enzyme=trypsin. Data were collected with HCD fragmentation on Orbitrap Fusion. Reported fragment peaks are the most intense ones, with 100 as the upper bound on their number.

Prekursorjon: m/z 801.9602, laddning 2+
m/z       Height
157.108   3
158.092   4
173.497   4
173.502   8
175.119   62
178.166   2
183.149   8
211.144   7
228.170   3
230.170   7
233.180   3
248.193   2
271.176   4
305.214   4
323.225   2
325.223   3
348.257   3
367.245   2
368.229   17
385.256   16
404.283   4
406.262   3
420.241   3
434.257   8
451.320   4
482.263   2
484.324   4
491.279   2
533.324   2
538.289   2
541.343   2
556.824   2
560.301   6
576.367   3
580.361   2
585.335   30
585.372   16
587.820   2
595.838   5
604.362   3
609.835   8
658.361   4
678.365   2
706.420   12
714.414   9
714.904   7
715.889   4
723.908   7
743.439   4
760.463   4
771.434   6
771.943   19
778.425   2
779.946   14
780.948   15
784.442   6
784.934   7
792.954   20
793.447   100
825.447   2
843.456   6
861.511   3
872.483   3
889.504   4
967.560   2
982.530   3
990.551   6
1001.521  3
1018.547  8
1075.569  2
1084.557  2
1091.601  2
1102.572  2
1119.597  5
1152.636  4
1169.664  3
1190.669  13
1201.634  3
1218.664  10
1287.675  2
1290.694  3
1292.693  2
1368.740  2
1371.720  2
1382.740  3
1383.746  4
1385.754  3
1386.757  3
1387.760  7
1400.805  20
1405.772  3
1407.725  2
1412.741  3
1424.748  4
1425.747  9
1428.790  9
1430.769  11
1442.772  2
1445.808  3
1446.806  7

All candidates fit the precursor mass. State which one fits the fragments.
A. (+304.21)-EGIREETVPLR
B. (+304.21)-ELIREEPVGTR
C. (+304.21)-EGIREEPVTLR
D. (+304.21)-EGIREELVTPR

(+304.21)-EGIREETVPLR, choice A. Ion types: b and y; matched: 22 for A, 7 for B, 16 for C and 15 for D.

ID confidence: secure, 99%
Assigned peaks:
ion	m/z
precursor-NH3++	793.45
y1	175.12
y10++	585.34
precursor-H2O++	792.95
a10	1400.81
y3-NH3	368.23
y3	385.26
y5	585.37
a8	1190.67
b8	1218.66
b10	1428.79
y6	714.41
PL-CO internal	183.15
b6	1018.55
b1	434.26
b8++	609.84
PL internal	211.14
b10++	714.90
a6	990.55
y7	843.46
b7++	560.30
b7	1119.60
whole tag	305.21
y4	484.32
b4	760.46
b5	889.50
y1-NH3	158.09
b4-NH3	743.44
b9++	658.36
y10-NH3	1152.64
y2-NH3	271.18
b3	604.36
y10	1169.66
b5-NH3	872.48
a5	861.51
a1	406.26
b6-NH3	1001.52
y8-NH3	982.53
a3	576.37
b8-NH3	1201.63
y1-H2O	157.11
y7-H2O	825.45
a7	1091.60
b2	491.28
b7-NH3	1102.57
y9++	556.82
y3-H2O	367.25